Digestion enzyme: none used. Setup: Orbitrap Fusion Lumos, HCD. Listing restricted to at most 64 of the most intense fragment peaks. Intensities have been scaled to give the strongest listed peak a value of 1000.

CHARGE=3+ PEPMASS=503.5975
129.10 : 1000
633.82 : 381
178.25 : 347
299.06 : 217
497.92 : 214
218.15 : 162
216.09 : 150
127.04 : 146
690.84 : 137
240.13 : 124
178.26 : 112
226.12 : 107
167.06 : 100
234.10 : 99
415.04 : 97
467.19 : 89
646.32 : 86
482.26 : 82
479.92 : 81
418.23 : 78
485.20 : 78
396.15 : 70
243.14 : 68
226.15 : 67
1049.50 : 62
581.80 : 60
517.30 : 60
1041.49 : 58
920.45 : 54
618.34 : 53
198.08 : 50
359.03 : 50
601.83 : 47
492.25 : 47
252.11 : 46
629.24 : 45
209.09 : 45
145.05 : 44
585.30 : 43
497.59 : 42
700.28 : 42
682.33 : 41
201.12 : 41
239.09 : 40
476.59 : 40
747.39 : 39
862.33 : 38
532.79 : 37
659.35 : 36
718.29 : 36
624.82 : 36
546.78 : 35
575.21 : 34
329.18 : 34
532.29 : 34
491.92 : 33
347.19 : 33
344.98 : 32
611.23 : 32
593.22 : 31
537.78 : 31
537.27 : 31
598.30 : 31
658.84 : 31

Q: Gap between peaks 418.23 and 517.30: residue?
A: Gap of 99.07 observed, consistent with residue mass 99.07 for valine (V).

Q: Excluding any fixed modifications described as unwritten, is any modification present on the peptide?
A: Yes. On the peptide: oxidation on M6.

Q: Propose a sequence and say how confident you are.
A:
  KNPKFM(ox)ETVAEKA: very high, 99%

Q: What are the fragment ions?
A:
mz,ion
201.12,y2-NH3+
218.15,y2+
226.12,b2-NH3+
243.14,b2+
329.18,y3-H2O+
347.19,y3+
418.23,y4+
482.26,precursor-CH4SO+++
497.59,precursor-H2O+++
497.92,precursor-NH3+++
517.30,y5+
537.27,b9-H2O++
537.78,b9-H2O++ isotope
581.80,b10++
585.30,y10++
601.83,y11-CH4SO++
618.34,y6+
624.82,y11-H2O++
633.82,y11++
646.32,b11++
658.84,y12-CH4SO++
659.35,y12-CH4SO++ isotope
682.33,y12-NH3++
690.84,y12++
747.39,y7+
1041.49,y9+